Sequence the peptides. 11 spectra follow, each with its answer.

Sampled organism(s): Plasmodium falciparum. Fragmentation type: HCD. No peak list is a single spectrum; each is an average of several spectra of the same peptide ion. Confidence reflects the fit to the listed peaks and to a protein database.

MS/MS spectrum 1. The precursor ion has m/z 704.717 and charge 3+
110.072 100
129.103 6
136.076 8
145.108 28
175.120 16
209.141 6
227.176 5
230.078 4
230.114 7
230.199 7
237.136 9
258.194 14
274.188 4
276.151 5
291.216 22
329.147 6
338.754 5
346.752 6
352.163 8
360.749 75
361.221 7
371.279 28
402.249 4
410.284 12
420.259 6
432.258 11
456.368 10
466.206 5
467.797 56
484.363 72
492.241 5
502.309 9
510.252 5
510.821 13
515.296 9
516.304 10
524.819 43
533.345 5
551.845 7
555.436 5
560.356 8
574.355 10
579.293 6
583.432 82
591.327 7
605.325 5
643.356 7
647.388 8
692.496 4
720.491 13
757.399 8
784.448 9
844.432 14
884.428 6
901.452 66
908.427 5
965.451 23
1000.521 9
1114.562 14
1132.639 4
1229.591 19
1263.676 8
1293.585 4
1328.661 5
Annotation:
175.120 → y1 +R
274.188 → y2 +V
361.221 → y3 +S
432.258 → y4 +A
579.293 → y5 +M[+15.9949]
908.427 → y8 +SNQ
965.451 → y9 +G
1293.585 → y12 +DNV
258.194 → b1 +[+144.1021]-I
371.279 → b2 +L
484.363 → b3 +I
583.432 → b4 +V
720.491 → b5 +H
360.749 → b5++
410.284 → b6++ +V
467.797 → b7++ +D
524.819 → b8++ +N
574.355 → b9++ +V
515.296 → y5-CH4SO
643.356 → y6-CH4SO
757.399 → y7-CH4SO
844.432 → y8-CH4SO
901.452 → y9-CH4SO
1000.521 → y10-CH4SO
1114.562 → y11-CH4SO
1229.591 → y12-CH4SO
1328.661 → y13-CH4SO
516.304 → b8-NH3++
230.199 → a1
456.368 → a3
555.436 → a4
692.496 → a5
209.141 → VH-CO internal
227.176 → LI internal
230.078 → DN internal
237.136 → VH internal
329.147 → VDN internal
352.163 → HVD internal
466.206 → HVDN internal
110.072 → Imm-H
145.108 → cleaved tag
Potential peptides:
#1 [+144.1021]-ILIVHVDNVGSNQM[+15.9949]ASVR, 0.99

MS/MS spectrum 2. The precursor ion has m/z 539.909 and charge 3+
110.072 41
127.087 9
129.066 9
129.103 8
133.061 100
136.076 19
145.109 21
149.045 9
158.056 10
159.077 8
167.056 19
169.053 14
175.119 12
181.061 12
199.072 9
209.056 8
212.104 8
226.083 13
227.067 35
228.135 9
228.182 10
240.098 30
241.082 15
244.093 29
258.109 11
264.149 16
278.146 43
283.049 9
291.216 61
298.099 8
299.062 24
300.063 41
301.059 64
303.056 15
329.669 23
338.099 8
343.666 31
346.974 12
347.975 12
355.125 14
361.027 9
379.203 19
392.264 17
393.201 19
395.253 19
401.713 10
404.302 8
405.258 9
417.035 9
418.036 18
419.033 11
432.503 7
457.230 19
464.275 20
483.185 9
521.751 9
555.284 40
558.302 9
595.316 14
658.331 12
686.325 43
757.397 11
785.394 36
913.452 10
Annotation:
133.061 → y1 +N
395.253 → b2 +[+144.1021]-LH
555.284 → b3 +C[+57.0215]
278.146 → b3++
686.325 → b4 +M
343.666 → b4++
785.394 → b5 +V
393.201 → b5++
913.452 → b6 +Q
457.230 → b6++
521.751 → b7++ +E
244.093 → y2-H2O
658.331 → a4
757.397 → a5
110.072 → Imm-H
145.109 → cleaved tag
Potential peptides:
#1 [+144.1021]-LHC[+57.0215]MVQEQDAEN, 0.99

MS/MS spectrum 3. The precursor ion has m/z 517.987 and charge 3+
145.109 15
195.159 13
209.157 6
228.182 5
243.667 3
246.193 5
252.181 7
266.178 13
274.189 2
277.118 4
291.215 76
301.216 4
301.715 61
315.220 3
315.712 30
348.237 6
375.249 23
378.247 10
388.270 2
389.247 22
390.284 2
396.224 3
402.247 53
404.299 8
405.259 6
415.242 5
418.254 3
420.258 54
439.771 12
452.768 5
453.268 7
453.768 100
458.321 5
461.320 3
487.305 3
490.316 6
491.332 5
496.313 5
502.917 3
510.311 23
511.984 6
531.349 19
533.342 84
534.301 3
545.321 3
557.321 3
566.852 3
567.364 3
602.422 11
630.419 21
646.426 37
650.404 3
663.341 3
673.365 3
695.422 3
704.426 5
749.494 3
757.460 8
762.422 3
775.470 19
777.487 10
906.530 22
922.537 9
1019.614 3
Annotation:
291.215 → y1 +K[+144.1021]
420.258 → y2 +E
533.342 → y3 +I
646.426 → y4 +I
775.470 → y5 +E
922.537 → y6 +F
209.157 → b1++ +[+144.1021]-K[+144.1021]
531.349 → b2 +N
266.178 → b2++
630.419 → b3 +V
315.712 → b3++
777.487 → b4 +F
389.247 → b4++
906.530 → b5 +E
453.768 → b5++
1019.614 → b6 +I
510.311 → b6++
566.852 → b7++ +I
274.189 → y1-NH3
402.247 → y2-H2O
757.460 → y5-H2O
452.768 → y6-H2O++
602.422 → a3
749.494 → a4
511.984 → prec-H2O+++
277.118 → FE internal
145.109 → cleaved tag
567.364 → b7++ 13C
Potential peptides:
#1 [+144.1021]-K[+144.1021]NVFEIIEK[+144.1021], 0.99

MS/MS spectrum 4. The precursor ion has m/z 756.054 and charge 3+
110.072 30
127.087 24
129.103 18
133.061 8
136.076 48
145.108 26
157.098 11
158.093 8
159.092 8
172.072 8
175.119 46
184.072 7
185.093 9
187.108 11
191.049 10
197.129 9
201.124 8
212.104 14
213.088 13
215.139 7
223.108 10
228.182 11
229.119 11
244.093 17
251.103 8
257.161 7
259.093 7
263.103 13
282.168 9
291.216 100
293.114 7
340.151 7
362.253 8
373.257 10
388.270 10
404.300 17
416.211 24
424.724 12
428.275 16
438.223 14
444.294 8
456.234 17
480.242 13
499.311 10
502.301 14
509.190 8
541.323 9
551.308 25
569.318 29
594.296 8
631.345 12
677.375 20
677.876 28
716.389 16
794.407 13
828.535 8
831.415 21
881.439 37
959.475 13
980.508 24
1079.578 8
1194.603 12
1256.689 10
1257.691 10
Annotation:
175.119 → y1 +R
373.257 → y3 +VV
502.301 → y4 +E
631.345 → y5 +E
794.407 → y6 +Y
881.439 → y7 +S
980.508 → y8 +V
1079.578 → y9 +V
1194.603 → y10 +D
282.168 → b1 +[+144.1021]-H
456.234 → b3 +SS
569.318 → b4 +I
716.389 → b5 +F
831.415 → b6 +D
416.211 → b6++
959.475 → b7 +Q
480.242 → b7++
594.296 → b9++ +LD
158.093 → y1-NH3
257.161 → y2-NH3
438.223 → b3-H2O
551.308 → b4-H2O
541.323 → a4
187.108 → VS internal
201.124 → SI internal
223.108 → SY-CO internal
229.119 → LD internal
244.093 → DQ internal
251.103 → SY internal
259.093 → EE internal
263.103 → FD internal
293.114 → YE internal
509.190 → SYEE internal
110.072 → Imm-H
136.076 → Imm-Y
145.108 → cleaved tag
Potential peptides:
#1 [+144.1021]-HSSIFDQLDVVSYEEVVR, 0.99

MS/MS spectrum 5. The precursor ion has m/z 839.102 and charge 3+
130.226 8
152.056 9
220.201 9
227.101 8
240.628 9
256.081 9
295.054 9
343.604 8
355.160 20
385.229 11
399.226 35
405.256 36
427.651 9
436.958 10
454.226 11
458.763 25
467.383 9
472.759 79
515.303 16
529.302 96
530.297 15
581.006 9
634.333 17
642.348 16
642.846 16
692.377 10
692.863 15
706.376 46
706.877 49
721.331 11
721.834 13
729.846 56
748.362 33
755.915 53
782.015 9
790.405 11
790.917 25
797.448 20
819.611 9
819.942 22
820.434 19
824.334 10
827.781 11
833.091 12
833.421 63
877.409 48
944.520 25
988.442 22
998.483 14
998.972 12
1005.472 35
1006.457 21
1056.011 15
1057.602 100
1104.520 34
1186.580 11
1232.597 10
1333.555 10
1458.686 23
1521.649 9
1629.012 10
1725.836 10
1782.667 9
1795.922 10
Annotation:
405.256 → y2 +NK[+144.1021]
634.333 → y4 +ND
748.362 → y5 +N
877.409 → y6 +E
1005.472 → y7 +Q
1104.520 → y8 +V
1232.597 → y9 +Q
1458.686 → y11 +PE
729.846 → y11++
797.448 → b4
399.226 → b4++
944.520 → b5 +F
472.759 → b5++
1057.602 → b6 +L
529.302 → b6++
642.348 → b8++ +PE
706.376 → b9++ +Q
755.915 → b10++ +V
819.942 → b11++ +Q
998.483 → b14++ +ENN
1056.011 → b15++ +D
988.442 → y7-NH3
721.331 → y11-NH3++
833.091 → prec-H2O+++
833.421 → prec-NH3+++
227.101 → PE internal
355.160 → PEQ internal
454.226 → PEQV internal
642.846 → b8++ 13C
706.877 → b9++ 13C
721.834 → y11-NH3++ 13C
820.434 → b11++ 13C
998.972 → b14++ 13C
Potential peptides:
#1 [+144.1021]-K[+144.1021]NEHFLPEQVQENNDNK[+144.1021], 0.99

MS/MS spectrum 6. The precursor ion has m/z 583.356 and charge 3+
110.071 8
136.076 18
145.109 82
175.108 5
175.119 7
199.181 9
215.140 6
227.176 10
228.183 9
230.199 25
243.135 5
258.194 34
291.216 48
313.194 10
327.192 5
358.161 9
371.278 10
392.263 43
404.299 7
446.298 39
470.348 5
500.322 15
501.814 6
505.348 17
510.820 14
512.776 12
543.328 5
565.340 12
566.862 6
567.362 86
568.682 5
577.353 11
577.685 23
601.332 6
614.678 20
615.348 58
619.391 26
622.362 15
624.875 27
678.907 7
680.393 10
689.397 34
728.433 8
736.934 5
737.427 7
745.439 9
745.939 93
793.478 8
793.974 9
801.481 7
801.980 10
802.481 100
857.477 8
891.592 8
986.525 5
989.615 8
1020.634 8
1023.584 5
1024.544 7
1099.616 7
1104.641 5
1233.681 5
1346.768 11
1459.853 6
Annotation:
291.216 → y1 +K[+144.1021]
392.263 → y2 +T
505.348 → y3 +L
619.391 → y4 +N
891.592 → y5 +K[+144.1021]
446.298 → y5++
1020.634 → y6 +E
510.820 → y6++
567.362 → y7++ +I
624.875 → y8++ +D
689.397 → y9++ +E
745.939 → y10++ +L
258.194 → b1 +[+144.1021]-I
371.278 → b2 +L
500.322 → b3 +E
615.348 → b4 +D
728.433 → b5 +I
857.477 → b6 +E
565.340 → b7++ +K[+144.1021]
622.362 → b8++ +N
678.907 → b9++ +L
501.814 → y6-H2O++
680.393 → y9-H2O++
736.934 → y10-H2O++
737.427 → y10-NH3++
230.199 → a1
577.353 → prec-H2O+++
577.685 → prec-NH3+++
215.140 → LT internal
243.135 → LE internal
358.161 → LED internal
145.109 → cleaved tag
Potential peptides:
#1 [+144.1021]-ILEDIEK[+144.1021]NLTK[+144.1021], 0.99

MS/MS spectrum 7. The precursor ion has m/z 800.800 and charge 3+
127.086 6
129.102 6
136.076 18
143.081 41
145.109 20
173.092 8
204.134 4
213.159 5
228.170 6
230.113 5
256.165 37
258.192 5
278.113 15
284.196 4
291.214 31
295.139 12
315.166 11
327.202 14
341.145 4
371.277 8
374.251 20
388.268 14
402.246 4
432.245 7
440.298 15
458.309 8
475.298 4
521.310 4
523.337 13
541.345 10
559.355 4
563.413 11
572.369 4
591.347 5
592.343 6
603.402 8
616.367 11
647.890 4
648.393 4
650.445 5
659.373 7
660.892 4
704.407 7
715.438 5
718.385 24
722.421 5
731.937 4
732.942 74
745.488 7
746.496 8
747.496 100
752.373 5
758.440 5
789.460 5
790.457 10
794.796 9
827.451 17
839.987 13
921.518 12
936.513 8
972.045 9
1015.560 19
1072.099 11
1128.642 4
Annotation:
291.214 → y1 +K[+144.1021]
563.413 → y2 +K[+144.1021]
650.445 → y3 +S
747.496 → y4 +P
374.251 → y4++
591.347 → y7++ +YRD
647.890 → y8++ +I
732.942 → y10++ +GI
790.457 → y11++ +D
839.987 → y12++ +V
921.518 → y13++ +Y
972.045 → y14++ +T
1015.560 → y15++ +S
1072.099 → y16++ +L
258.192 → b1 +[+144.1021]-I
371.277 → b2 +L
458.309 → b3 +S
559.355 → b4 +T
722.421 → b5 +Y
936.513 → b7 +VD
827.451 → b13++
440.298 → b3-H2O
541.345 → b4-H2O
794.796 → prec-H2O+++
284.196 → GII internal
136.076 → Imm-Y
145.109 → cleaved tag
648.393 → y8++ 13C
Potential peptides:
#1 [+144.1021]-ILSTYVDGIIYRDPSK[+144.1021]K[+144.1021], 0.99

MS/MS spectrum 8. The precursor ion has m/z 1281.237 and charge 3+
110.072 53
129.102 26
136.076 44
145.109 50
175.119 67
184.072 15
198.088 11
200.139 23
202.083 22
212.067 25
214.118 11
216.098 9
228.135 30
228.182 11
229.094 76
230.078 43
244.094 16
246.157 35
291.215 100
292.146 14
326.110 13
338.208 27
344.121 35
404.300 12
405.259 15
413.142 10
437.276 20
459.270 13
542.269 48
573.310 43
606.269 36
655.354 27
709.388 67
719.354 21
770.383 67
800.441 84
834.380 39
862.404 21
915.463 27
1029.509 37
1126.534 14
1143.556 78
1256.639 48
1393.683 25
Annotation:
175.119 → y1 +R
246.157 → y2 +A
459.270 → y4 +NV
573.310 → y5 +N
800.441 → y7 +NI
915.463 → y8 +D
1029.509 → y9 +N
1143.556 → y10 +N
1256.639 → y11 +L
292.146 → b1 +[+144.1021]-M[+15.9949]
606.269 → b4 +EAN
719.354 → b5 +L
834.380 → b6 +D
1126.534 → y10-NH3
542.269 → b4-CH4SO
655.354 → b5-CH4SO
770.383 → b6-CH4SO
200.139 → NL-CO internal
202.083 → ND-CO internal
214.118 → NV internal
228.135 → NL internal
229.094 → NN internal
230.078 → ND internal
344.121 → NND internal
110.072 → Imm-H
145.109 → cleaved tag
Potential peptides:
#1 [+144.1021]-M[+15.9949]EANLDMNNDNINNDNINNDHLNNDNINNVAR, 0.90

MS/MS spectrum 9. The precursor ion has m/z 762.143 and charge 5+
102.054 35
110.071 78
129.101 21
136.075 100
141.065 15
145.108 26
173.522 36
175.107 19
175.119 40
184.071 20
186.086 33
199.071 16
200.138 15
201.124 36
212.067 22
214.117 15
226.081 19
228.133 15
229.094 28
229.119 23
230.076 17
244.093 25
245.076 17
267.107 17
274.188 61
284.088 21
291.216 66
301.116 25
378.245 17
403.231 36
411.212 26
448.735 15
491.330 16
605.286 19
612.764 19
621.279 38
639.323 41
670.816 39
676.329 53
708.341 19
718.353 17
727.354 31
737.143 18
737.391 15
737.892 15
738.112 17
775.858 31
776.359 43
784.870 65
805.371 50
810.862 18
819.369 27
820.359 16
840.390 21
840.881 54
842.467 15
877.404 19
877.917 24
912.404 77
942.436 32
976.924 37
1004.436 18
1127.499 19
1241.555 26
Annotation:
175.119 → y1 +R
274.188 → y2 +V
403.231 → y3 +E
605.286 → y5 +SD
676.329 → y6 +A
805.371 → y7 +E
942.436 → y8 +H
1127.499 → y10 +AN
1241.555 → y11 +N
621.279 → y11++
670.816 → y12++ +V
727.354 → y13++ +L
784.870 → y14++ +D
877.404 → y16++ +GQ
411.212 → b2 +[+144.1021]-HE
639.323 → b4 +ID
1004.436 → b7 +SYD
775.858 → b11++
819.369 → b12++ +S
912.404 → b14++ +AD
976.924 → b15++ +E
612.764 → y11-NH3++
718.353 → y13-H2O++
776.359 → y14-NH3++
840.390 → y15-NH3++
708.341 → b5-H2O
810.862 → b12-NH3++
186.086 → GQ internal
201.124 → ID-CO internal
214.117 → VN internal
229.119 → ID internal
244.093 → QD internal
245.076 → DE internal
267.107 → HE internal
301.116 → GQD internal
102.054 → Imm-E
110.071 → Imm-H
136.075 → Imm-Y
145.108 → cleaved tag
877.917 → y16++ 13C
Potential peptides:
#1 [+144.1021]-HEIDSYDDRFQSADETGQDLVNANHEASDEVR, 0.99

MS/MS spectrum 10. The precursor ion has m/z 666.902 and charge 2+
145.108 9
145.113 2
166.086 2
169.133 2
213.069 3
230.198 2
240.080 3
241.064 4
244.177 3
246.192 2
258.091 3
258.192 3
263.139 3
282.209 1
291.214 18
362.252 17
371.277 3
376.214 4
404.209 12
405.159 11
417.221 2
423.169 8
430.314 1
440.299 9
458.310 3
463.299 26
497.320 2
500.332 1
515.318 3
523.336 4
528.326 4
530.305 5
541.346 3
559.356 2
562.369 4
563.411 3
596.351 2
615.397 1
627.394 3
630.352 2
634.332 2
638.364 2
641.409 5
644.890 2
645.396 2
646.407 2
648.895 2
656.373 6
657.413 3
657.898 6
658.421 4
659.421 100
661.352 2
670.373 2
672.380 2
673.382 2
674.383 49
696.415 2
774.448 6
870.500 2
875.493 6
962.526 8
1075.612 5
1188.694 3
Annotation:
291.214 → y1 +K[+144.1021]
362.252 → y2 +A
463.299 → y3 +T
562.369 → y4 +V
659.421 → y5 +P
774.448 → y6 +D
875.493 → y7 +T
962.526 → y8 +S
1075.612 → y9 +L
258.192 → b1 +[+144.1021]-L
371.277 → b2 +L
458.310 → b3 +S
559.356 → b4 +T
674.383 → b5 +D
870.500 → b7 +PV
641.409 → y5-H2O
440.299 → b3-H2O
541.346 → b4-H2O
656.373 → b5-H2O
230.198 → a1
430.314 → a3
657.898 → prec-H2O++
145.108 → cleaved tag
Potential peptides:
#1 [+144.1021]-LLSTDPVTAK[+144.1021], 0.99

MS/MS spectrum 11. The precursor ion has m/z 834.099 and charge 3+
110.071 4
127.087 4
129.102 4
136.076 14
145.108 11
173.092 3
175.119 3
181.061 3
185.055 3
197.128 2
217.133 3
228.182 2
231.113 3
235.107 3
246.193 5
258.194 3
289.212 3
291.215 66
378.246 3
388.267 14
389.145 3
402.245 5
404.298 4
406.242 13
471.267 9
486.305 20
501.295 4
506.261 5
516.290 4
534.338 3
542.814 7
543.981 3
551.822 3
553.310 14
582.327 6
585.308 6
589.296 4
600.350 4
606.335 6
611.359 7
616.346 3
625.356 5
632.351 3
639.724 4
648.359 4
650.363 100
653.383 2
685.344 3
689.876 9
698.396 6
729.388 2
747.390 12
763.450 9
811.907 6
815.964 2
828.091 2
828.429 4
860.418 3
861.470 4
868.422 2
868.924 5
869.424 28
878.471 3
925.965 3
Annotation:
291.215 → y1 +K[+144.1021]
406.242 → y2 +D
553.310 → y3 +F
650.363 → y4 +P
763.450 → y5 +I
878.471 → y6 +D
258.194 → b1 +[+144.1021]-L
486.305 → b3 +ID
600.350 → b4 +N
729.388 → b5 +E
501.295 → b6++ +K[+144.1021]
551.822 → b7++ +T
625.356 → b8++ +F
689.876 → b9++ +E
747.390 → b10++ +D
811.907 → b11++ +E
869.424 → b12++ +D
925.965 → b13++ +I
632.351 → y4-H2O
542.814 → b7-H2O++
616.346 → b8-H2O++
860.418 → b12-H2O++
828.091 → prec-H2O+++
828.429 → prec-NH3+++
402.245 → EK[+144.1021] internal
516.290 → NEK[+144.1021] internal
145.108 → cleaved tag
Potential peptides:
#1 [+144.1021]-LIDNEK[+144.1021]TFEDEDIPFDK[+144.1021], 0.99